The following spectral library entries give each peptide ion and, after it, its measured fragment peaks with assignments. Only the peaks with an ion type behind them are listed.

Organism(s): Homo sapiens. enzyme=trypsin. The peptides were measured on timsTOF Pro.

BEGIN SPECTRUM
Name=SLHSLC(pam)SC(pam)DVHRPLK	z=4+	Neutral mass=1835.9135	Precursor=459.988
[864.51]=39 <y7>
[749.48]=40 <y6>
[650.41]=100 <y5>
[650.32]=24 <y10^2+>
[633.38]=25 <y5-NH3>
[563.30]=44 <y9^2+>
[538.30]=11 <b5>
[520.29]=69 <b5-H2O>
[519.77]=13 <y8^2+>
[513.35]=70 <y4>
[511.27]=20 <y8-NH3^2+>
[496.32]=10 <y4-NH3>
[425.22]=44 <b4>
[407.20]=42 <b4-H2O>
[357.25]=15 <y3>
[352.16]=15 <int(DVH)>
[338.19]=36 <b3>
[237.14]=16 <int(VH)>
END SPECTRUM
How sure: very high

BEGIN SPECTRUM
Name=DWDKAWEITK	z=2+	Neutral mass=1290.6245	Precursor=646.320
[990.53]=29 <y8>
[931.39]=14 <b7>
[875.50]=20 <y7>
[802.35]=11 <b6>
[747.41]=100 <y6>
[676.36]=38 <y5>
[637.81]=31 <p-NH3^2+>
[637.32]=9 <p-H2O^2+>
[616.28]=14 <b5>
[598.26]=9 <b5-H2O>
[580.29]=9 <y9-NH3^2+>
[472.28]=8 <y4-H2O>
[274.12]=25 <a2>
END SPECTRUM
How sure: very high

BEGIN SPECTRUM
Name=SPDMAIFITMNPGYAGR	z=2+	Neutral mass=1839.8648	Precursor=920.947
[1339.68]=18 <y12>
[1226.60]=74 <y11>
[1107.52]=7 <b10>
[1079.53]=45 <y10>
[976.48]=9 <b9>
[966.44]=81 <y9>
[958.47]=7 <b9-H2O>
[911.93]=8 <p-H2O^2+>
[875.44]=35 <b8>
[865.40]=50 <y8>
[847.43]=9 <a8>
[762.35]=49 <b7>
[744.34]=10 <b7-H2O>
[734.36]=56 <y7>
[675.32]=15 <int(PDMAIF)>
[620.32]=63 <y6>
[615.28]=78 <b6>
[597.27]=21 <b6-H2O>
[587.29]=40 <a6>
[523.26]=14 <y5>
[502.20]=100 <b5>
[484.19]=12 <b5-H2O>
[431.16]=8 <b4>
[415.16]=10 <int(PDMA)>
[403.17]=14 <a4>
[300.12]=12 <b3>
END SPECTRUM
How sure: very high